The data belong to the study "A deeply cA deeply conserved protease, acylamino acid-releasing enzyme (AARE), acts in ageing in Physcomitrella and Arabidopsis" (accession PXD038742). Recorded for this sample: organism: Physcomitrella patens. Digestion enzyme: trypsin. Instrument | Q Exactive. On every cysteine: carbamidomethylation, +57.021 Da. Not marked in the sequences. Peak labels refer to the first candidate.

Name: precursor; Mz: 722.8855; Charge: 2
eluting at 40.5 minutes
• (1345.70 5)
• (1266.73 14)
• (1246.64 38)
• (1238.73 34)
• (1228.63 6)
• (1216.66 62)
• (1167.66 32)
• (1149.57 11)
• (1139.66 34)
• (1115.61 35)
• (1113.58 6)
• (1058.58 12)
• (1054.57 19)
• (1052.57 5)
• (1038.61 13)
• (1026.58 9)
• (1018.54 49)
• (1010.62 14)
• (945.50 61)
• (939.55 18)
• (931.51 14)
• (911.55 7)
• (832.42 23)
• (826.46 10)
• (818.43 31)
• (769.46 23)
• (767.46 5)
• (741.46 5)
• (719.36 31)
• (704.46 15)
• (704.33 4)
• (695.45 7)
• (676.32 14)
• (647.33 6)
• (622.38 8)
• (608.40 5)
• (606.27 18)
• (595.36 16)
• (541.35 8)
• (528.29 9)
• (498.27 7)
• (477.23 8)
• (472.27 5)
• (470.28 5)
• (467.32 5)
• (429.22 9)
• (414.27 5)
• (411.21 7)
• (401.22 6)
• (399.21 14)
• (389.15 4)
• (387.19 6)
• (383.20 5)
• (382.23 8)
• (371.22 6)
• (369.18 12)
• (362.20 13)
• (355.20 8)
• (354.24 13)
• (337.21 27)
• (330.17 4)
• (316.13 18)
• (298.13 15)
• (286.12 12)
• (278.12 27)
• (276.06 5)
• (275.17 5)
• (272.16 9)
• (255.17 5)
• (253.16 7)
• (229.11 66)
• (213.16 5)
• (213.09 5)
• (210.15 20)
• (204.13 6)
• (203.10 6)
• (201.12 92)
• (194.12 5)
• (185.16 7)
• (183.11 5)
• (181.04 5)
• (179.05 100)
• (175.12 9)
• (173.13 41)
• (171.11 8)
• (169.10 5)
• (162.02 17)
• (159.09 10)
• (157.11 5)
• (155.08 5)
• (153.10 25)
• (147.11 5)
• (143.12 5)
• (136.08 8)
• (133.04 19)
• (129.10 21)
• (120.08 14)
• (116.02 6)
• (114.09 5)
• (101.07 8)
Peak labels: imm C(cam) 133.04 | y1 179.05 | int. TGI 272.16 | y2 278.12 | int. PGM 286.12 | b3 330.17 | b4-H2O 369.18 | b4 387.19 | int. PGML 399.21 | int. PGMLV 498.27 | y6 676.32 | a7 741.46 | b7 769.46 | y7 832.42 | y8 945.50 | a10 1026.58 | b10 1054.57 | y9 1058.58 | y10 1115.61 | a11 1139.66 | b11 1167.66 | y11 1216.66 | a12 1238.73 | b12 1266.73 | y12 1345.70
Candidate peptides:
1. VETGIIRPGMLVC (confidence 99%)
Modifications: only the fixed ones | Error: -0.9 ppm | Explained intensity: 38% | Order not shown by the fragments: P8-M10